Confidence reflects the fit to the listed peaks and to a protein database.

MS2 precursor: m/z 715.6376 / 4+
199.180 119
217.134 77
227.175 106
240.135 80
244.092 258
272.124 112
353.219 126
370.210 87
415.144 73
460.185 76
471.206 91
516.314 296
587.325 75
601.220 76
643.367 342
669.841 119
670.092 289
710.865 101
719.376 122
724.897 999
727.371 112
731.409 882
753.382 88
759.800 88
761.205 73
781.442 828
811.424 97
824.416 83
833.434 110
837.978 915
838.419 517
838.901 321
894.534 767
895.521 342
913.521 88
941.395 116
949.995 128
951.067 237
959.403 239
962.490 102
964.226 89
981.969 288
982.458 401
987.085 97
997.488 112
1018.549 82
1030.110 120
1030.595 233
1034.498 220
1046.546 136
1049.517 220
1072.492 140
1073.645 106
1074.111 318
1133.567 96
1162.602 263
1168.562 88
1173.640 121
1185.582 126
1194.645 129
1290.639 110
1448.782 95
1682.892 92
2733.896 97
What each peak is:
| m/z | ion |
|---|---|
| 199.180 | int. LL-28 |
| 227.175 | int. LL |
| 244.092 | b2 |
| 370.210 | int. PSGK |
| 516.314 | y5 |
| 601.220 | b6 |
| 643.367 | y12^2+ |
| 724.897 | y13^2+ |
| 781.442 | y14^2+ |
| 837.978 | y15^2+ |
| 894.534 | y16^2+ |
| 941.395 | b10-18 |
| 951.067 | y17^2+ |
| 959.403 | b10 |
| 1030.110 | y19^2+ |
| 1072.492 | b11 |
| 1168.562 | b12-17 |
| 1185.582 | b12 |
| 1448.782 | y13 |
Proposed sequence: DQANDGLSSALLILYLDSARNLPSGKK (confidence 90%)
Modified residues: none; Elemental formula: C124H207N35O42; Monoisotopic mass: 2858.5138 Da; Protein: Extended synaptotagmin-2 (ESYT2, A0FGR8); Organism: Homo sapiens; Observed mass: 2858.521 Da; Residues whose order the peaks leave open: D1-Q2, A3-G6, L7-S8, S9-A10, L16-L22, P23-K27

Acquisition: The sample analysed here came from Homo sapiens. Conditions of this sample: strain: U2OS; treatment: untreated; time: 0 h; extract: His10-SUMO-2 conjugate purification (denaturing). The peptides come from proteins digested with trypsin. The technique used to fragment the peptides was HCD.